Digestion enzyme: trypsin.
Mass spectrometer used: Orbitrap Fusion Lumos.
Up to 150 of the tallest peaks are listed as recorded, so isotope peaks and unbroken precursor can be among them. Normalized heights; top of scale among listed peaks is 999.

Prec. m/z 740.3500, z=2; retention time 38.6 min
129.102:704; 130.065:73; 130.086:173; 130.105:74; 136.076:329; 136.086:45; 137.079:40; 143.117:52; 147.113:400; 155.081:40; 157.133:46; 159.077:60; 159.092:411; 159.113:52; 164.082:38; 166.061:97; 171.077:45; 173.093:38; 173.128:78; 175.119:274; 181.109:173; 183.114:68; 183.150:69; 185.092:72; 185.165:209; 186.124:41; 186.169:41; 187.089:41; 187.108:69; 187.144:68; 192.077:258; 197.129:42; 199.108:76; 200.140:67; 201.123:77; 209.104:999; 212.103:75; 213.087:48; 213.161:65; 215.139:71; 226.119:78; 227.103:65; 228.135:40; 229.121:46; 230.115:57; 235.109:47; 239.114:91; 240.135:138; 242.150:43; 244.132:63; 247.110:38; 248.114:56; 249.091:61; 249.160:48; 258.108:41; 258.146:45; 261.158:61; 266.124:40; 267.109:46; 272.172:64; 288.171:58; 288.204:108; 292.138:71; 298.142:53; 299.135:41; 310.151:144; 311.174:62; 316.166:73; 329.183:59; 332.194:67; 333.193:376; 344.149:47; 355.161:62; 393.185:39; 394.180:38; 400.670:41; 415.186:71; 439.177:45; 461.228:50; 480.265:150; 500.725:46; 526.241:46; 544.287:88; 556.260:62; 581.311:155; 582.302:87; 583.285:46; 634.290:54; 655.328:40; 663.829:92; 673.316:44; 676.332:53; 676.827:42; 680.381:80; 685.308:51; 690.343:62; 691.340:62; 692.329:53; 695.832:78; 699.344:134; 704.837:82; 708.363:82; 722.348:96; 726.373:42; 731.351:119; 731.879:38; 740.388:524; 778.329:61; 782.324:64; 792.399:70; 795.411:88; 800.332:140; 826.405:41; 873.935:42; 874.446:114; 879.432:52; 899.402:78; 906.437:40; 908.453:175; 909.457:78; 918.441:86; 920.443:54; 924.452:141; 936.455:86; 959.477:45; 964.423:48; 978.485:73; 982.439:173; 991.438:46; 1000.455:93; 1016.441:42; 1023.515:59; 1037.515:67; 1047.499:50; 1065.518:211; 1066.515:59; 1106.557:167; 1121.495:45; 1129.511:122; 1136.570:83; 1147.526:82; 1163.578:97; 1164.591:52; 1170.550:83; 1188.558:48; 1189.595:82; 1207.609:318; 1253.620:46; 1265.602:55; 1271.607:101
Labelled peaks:
y1+ +K: 147.11
y2+ +W: 333.19
y3+ +F: 480.27
y4+ +T: 581.31
y5+ +V: 680.38
y6+ +D: 795.41
y7+ +E: 924.45
y8+ +V: 1023.52
y9+ +M(ox): 1170.55
y10+ +T: 1271.61
y11++ +H: 704.84
b2+ +AH: 209.10
b3+ +T: 310.15
b5+ +M(ox)V: 556.26
b6+ +E: 685.31
b7+ +D: 800.33
b7++: 400.67
b8+ +V: 899.40
b9+ +T: 1000.46
b9++: 500.73
b10+ +F: 1147.53
y1-H2O+: 129.10
y1-NH3+: 130.09
y2-NH3+: 316.17
y7-H2O+: 906.44
y9-CH4SO+: 1106.56
y10-CH4SO+: 1207.61
y10-H2O+: 1253.62
y11-H2O++: 695.83
b3-H2O+: 292.14
b4-H2O+: 439.18
b7-H2O+: 782.32
b9-CH4SO+: 936.46
b9-H2O+: 982.44
b10-H2O+: 1129.51
a2+: 181.11
precursor-H2O++: 731.35
int VT-CO: 173.13
int VT-H2O: 183.11
int VT: 201.12
int VE: 229.12
int HT: 239.11
int TM(ox): 249.09
int VED: 344.15
imm(W): 159.09
y1-H2O+ 13C: 130.11
Proposed peptides:
- AHTM(ox)VEDVTFWK (firm)
Elemental formula: C67H98N16O20S
Calculated monoisotopic mass: 1478.6864 Da
Precursor mass error: -0.6 ppm
Backbone bonds with an ion: 11 of 11
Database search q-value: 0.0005
Observed mass: 1478.685 Da
Order taken from the database: none